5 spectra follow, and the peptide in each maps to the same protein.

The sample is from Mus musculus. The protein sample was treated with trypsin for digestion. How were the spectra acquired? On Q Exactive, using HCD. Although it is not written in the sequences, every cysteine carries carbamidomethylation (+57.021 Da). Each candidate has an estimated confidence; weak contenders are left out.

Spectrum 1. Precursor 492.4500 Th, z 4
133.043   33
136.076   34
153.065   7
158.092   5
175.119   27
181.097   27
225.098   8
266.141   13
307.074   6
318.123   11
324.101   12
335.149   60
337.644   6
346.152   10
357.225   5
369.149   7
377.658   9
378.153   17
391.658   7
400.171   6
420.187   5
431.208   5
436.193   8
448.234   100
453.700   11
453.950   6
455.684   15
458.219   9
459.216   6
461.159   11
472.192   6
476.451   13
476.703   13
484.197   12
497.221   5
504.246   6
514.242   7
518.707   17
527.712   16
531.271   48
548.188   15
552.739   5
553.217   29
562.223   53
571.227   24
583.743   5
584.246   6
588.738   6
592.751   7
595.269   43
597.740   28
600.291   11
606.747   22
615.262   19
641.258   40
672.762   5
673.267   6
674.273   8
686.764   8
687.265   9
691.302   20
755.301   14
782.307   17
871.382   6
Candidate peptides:
1. YCHSPHQGSSACM(+15.99)LCR, probability 99%
Assigned peaks:
133.043   33 imm C(cam)
136.076   34 imm Y
153.065   7 n/a
158.092   5 y(1)-NH3+
175.119   27 y(1)+
181.097   27 n/a
225.098   8 int(HS)
266.141   13 n/a
307.074   6 n/a
318.123   11 y(2)-NH3+
324.101   12 b(2)+
335.149   60 y(2)+
337.644   6 n/a
346.152   10 y(5)-CH4SO++
357.225   5 n/a
369.149   7 n/a
377.658   9 n/a
378.153   17 y(5)++
391.658   7 b(6)++
400.171   6 n/a
420.187   5 n/a
431.208   5 y(3)-NH3+
436.193   8 n/a
448.234   100 y(3)+
453.700   11 n/a
453.950   6 n/a
455.684   15 b(7)++
458.219   9 n/a
459.216   6 n/a
461.159   11 b(3)+
472.192   6 n/a
476.451   13 parent-CH4SO++++
476.703   13 parent-CH4SO++++ 13C
484.197   12 b(8)++
497.221   5 n/a
504.246   6 n/a
514.242   7 n/a
518.707   17 b(9)-H2O++
527.712   16 b(9)++
531.271   48 y(4)-CH4SO+
548.188   15 b(4)+
552.739   5 n/a
553.217   29 n/a
562.223   53 b(10)-H2O++
571.227   24 b(10)++
583.743   5 n/a
584.246   6 n/a
588.738   6 n/a
592.751   7 n/a
595.269   43 y(4)+
597.740   28 b(11)-H2O++
600.291   11 n/a
606.747   22 b(11)++
615.262   19 n/a
641.258   40 n/a
672.762   5 n/a
673.267   6 n/a
674.273   8 n/a
686.764   8 b(12)++
687.265   9 b(12)++ 13C
691.302   20 y(5)-CH4SO+
755.301   14 y(5)+
782.307   17 b(6)+
871.382   6 n/a

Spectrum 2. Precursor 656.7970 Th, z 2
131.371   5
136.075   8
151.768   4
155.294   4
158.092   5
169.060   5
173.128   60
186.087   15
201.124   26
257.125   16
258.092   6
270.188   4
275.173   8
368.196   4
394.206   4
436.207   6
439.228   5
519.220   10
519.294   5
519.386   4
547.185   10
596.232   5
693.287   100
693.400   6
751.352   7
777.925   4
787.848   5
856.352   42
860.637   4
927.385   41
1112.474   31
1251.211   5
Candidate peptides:
1. SLGQAYPCSSDK, probability 99%
Assigned peaks:
131.371   5 n/a
136.075   8 imm Y
151.768   4 n/a
155.294   4 n/a
158.092   5 int(GQ-CO)
169.060   5 n/a
173.128   60 a(2)+
186.087   15 int(GQ)
201.124   26 b(2)+
257.125   16 int(GQA)
258.092   6 int(PC)
270.188   4 n/a
275.173   8 n/a
368.196   4 b(4)-H2O+
394.206   4 n/a
436.207   6 y(4)+
439.228   5 b(5)-H2O+
519.220   10 y(9)-H2O++
519.294   5 n/a
519.386   4 n/a
547.185   10 int(PCSSD)
596.232   5 y(5)+
693.287   100 y(6)+
693.400   6 n/a
751.352   7 n/a
777.925   4 n/a
787.848   5 n/a
856.352   42 y(7)+
860.637   4 n/a
927.385   41 y(8)+
1112.474   31 y(10)+
1251.211   5 n/a

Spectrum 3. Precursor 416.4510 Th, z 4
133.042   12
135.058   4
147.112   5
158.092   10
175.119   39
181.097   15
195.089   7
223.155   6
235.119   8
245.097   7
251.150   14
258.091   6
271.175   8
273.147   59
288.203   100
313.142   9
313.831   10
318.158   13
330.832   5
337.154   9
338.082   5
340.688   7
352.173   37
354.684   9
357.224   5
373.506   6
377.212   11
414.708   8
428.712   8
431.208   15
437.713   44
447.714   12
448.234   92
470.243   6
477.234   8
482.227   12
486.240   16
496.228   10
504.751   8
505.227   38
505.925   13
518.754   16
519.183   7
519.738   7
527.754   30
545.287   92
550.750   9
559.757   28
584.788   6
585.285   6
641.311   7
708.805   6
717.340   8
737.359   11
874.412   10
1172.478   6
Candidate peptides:
1. M(+15.99)PHIKGHEGDPCLR, probability 99%
Assigned peaks:
133.042   12 imm C(cam)
135.058   4 n/a
147.112   5 n/a
158.092   10 y(1)-NH3+
175.119   39 y(1)+
181.097   15 b(2)-CH4SO+
195.089   7 int(GH)
223.155   6 int(HI-CO)
235.119   8 int(PH)
245.097   7 b(2)+
251.150   14 int(HI)
258.091   6 int(PC)
271.175   8 y(2)-NH3+
273.147   59 y(4)++
288.203   100 y(2)+
313.142   9 n/a
313.831   10 n/a
318.158   13 b(3)-CH4SO+
330.832   5 n/a
337.154   9 n/a
338.082   5 n/a
340.688   7 b(6)++
352.173   37 n/a
354.684   9 n/a
357.224   5 n/a
373.506   6 b(10)+++
377.212   11 n/a
414.708   8 n/a
428.712   8 n/a
431.208   15 y(3)-NH3+
437.713   44 n/a
447.714   12 n/a
448.234   92 y(3)+
470.243   6 n/a
477.234   8 b(4)-H2O+
482.227   12 n/a
486.240   16 n/a
496.228   10 n/a
504.751   8 n/a
505.227   38 n/a
505.925   13 y(13)+++
518.754   16 n/a
519.183   7 n/a
519.738   7 n/a
527.754   30 n/a
545.287   92 y(4)+
550.750   9 b(10)-H2O++
559.757   28 b(10)++
584.788   6 y(10)++
585.285   6 y(10)++ 13C
641.311   7 y(11)++
708.805   6 n/a
717.340   8 y(6)+
737.359   11 n/a
874.412   10 n/a
1172.478   6 n/a

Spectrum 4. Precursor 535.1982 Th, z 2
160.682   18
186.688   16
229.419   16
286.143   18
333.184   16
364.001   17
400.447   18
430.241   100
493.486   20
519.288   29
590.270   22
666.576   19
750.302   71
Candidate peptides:
1. DGM(+15.99)CCPGTR, probability 99%
Assigned peaks:
160.682   18 n/a
186.688   16 n/a
229.419   16 n/a
286.143   18 n/a
333.184   16 y(3)+
364.001   17 n/a
400.447   18 n/a
430.241   100 y(4)+
493.486   20 n/a
519.288   29 n/a
590.270   22 y(5)+
666.576   19 n/a
750.302   71 y(6)+

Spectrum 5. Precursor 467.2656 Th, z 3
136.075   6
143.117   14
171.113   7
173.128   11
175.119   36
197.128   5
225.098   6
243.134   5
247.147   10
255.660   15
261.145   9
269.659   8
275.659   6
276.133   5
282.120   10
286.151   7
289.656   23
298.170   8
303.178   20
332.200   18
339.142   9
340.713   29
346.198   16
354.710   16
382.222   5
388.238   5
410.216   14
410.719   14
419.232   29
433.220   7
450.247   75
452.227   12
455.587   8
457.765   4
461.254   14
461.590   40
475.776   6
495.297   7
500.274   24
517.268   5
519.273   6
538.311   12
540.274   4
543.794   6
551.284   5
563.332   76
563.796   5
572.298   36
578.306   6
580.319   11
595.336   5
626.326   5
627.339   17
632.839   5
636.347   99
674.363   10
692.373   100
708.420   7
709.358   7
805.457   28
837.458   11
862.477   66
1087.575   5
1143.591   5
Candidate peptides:
1. KKGSHGLEIFQR, probability 99%
Assigned peaks:
136.075   6 n/a
143.117   14 int(GL-CO)
171.113   7 int(GL)
173.128   11 n/a
175.119   36 y(1)+
197.128   5 n/a
225.098   6 int(SH)
243.134   5 int(LE)
247.147   10 n/a
255.660   15 n/a
261.145   9 b(5)-NH3++
269.659   8 b(5)++
275.659   6 n/a
276.133   5 int(FQ)
282.120   10 int(GSH)
286.151   7 y(2)-NH3+
289.656   23 b(6)-NH3++
298.170   8 b(6)++
303.178   20 y(2)+
332.200   18 n/a
339.142   9 int(GSHG)
340.713   29 n/a
346.198   16 b(7)-NH3++
354.710   16 b(7)++
382.222   5 n/a
388.238   5 n/a
410.216   14 int(KGSH)
410.719   14 b(8)-NH3++
419.232   29 b(8)++
433.220   7 y(3)-NH3+
450.247   75 y(3)+
452.227   12 n/a
455.587   8 n/a
457.765   4 n/a
461.254   14 n/a
461.590   40 parent-NH3+++
475.776   6 b(9)++
495.297   7 n/a
500.274   24 y(8)++
517.268   5 n/a
519.273   6 n/a
538.311   12 b(5)+
540.274   4 n/a
543.794   6 y(9)++
551.284   5 n/a
563.332   76 y(4)+
563.796   5 n/a
572.298   36 y(10)++
578.306   6 b(6)-NH3+
580.319   11 n/a
595.336   5 b(6)+
626.326   5 n/a
627.339   17 y(11)-H2O++
632.839   5 n/a
636.347   99 y(11)++
674.363   10 y(5)-H2O+
692.373   100 y(5)+
708.420   7 b(7)+
709.358   7 n/a
805.457   28 y(6)+
837.458   11 b(8)+
862.477   66 y(7)+
1087.575   5 n/a
1143.591   5 y(10)+

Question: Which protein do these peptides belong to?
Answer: Dickkopf-related protein 2 (Dkk2, Q9QYZ8).

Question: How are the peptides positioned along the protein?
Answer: SLGQAYPCSSDK (71-82), YCHSPHQGSSACMLCR (89-104), DGMCCPGTR (113-121), MPHIKGHEGDPCLR (172-185), KKGSHGLEIFQR (219-230).

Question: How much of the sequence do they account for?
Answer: 63 of 259 residues, which is 24%.